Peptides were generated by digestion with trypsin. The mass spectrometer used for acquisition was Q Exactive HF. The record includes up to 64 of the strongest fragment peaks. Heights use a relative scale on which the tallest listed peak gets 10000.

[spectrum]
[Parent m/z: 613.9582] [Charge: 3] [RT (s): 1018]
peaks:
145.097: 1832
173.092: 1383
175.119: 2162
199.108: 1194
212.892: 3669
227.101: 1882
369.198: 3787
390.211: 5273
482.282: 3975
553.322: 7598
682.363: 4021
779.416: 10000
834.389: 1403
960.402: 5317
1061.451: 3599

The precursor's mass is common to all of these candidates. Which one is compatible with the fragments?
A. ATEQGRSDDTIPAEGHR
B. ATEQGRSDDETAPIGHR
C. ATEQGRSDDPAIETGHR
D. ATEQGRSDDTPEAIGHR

D: ATEQGRSDDTPEAIGHR. The number of matched b and y ions is 8 for A, 6 for B, 5 for C and 11 for D.

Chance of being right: 99%
Peak identities: 145.097 = a2 | 173.092 = b2 | 175.119 = y1 | 199.108 = int TP | 227.101 = int PE | 369.198 = y3 | 390.211 = y7 2+ | 482.282 = y4 | 553.322 = y5 | 682.363 = y6 | 779.416 = y7 | 834.389 = y15 2+ | 960.402 = b9 | 1061.451 = b10